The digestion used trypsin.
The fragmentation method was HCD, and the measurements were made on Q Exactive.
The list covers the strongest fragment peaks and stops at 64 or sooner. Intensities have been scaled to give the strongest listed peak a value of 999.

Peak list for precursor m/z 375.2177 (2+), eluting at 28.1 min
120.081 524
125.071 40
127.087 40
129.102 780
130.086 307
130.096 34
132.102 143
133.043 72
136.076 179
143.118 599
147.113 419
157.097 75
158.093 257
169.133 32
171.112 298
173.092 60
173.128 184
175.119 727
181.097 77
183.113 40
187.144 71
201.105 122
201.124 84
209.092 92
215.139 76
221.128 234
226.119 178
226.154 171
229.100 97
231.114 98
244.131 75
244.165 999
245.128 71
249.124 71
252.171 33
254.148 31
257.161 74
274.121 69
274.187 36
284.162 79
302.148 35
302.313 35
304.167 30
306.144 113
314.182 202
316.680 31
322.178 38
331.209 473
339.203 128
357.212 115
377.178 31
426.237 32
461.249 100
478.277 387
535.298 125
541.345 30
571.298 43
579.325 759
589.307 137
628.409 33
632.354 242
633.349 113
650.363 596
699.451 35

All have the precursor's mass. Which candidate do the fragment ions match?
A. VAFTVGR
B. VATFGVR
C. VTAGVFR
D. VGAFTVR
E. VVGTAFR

VATFGVR, candidate B.

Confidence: near certain
Annotated peaks: immonium F at 120.081, internal-GV-CO at 129.102, a_2 at 143.118, internal-GV at 157.097, y_1-NH3 at 158.093, b_2 at 171.112, internal-AT at 173.092, y_1 at 175.119, internal-TF-CO at 221.128, internal-TF-H2O at 231.114, a_3 at 244.165, internal-TF at 249.124, b_3-H2O at 254.148, y_2-NH3 at 257.161, y_2 at 274.187, internal-FGV at 304.167, internal-TFG at 306.144, y_3-NH3 at 314.182, y_6-H2O(2+) at 316.680, y_3 at 331.209, y_4-NH3 at 461.249, y_4 at 478.277, y_5 at 579.325, y_6-H2O at 632.354, y_6 at 650.363